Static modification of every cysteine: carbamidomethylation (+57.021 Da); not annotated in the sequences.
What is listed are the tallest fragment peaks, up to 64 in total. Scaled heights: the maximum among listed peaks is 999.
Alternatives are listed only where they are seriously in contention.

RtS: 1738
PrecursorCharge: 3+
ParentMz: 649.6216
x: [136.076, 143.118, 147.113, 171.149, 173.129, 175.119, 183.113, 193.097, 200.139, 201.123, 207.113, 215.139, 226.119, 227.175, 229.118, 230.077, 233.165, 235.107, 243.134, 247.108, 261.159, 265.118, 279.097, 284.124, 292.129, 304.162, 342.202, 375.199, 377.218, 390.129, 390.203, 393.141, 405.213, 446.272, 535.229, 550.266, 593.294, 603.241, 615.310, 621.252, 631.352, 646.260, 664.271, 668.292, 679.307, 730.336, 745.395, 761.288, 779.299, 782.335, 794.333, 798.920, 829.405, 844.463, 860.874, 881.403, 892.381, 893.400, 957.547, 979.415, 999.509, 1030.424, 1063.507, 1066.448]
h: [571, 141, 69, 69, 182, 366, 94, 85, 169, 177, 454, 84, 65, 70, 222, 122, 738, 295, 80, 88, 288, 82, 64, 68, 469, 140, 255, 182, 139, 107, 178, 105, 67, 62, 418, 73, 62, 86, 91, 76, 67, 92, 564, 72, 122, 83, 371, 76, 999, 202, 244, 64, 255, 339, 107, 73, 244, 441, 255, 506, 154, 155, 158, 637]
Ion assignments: 779.299: y6, 233.165: a2, 1066.448: y9, 136.076: imm. Y, 664.271: y5, 979.415: y8, 535.229: y4, 175.119: y1, 261.159: b2, 892.381: y7, 782.335: b6, 173.129: int SL-CO, 375.199: y3, 390.203: b3, 201.123: int SL, 304.162: y2, 230.077: int DN, 393.141: int YDN, 183.113: int SL-H2O, 646.260: y5-H2O, 215.139: int IE-CO, 243.134: int IE, 761.288: y6-H2O, 881.403: b7, 668.292: b5, 279.097: int YD
Assignment: FIEYDNVSSLDECAER, 0.99
Modified residues: only the fixed ones | Molecular formula: C82H123N21O32S | Calculated mass: 1945.8364 Da | Error: +3.4 ppm
Probable second peptide in the scan: IDILVNNAGITR, 2+, precursor 649.88. Ions: 229.118: b2, 342.202: b3, 446.272: y4, 631.352: y6, 745.395: y7, 844.463: y8, 957.547: y9

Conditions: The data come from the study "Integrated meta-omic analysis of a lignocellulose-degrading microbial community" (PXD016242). Experimental condition: organism: SEM1b microbial consortium (Ruminiclostridium thermocellum, Coprothermobacter proteolyticus, Methanothermobacter thermautotrophicus and others); material: cells from culture; medium: spruce cellulose medium; time: 13 h. For digestion, trypsin was used. For these measurements the instrument was Q Exactive and fragmentation was done by HCD.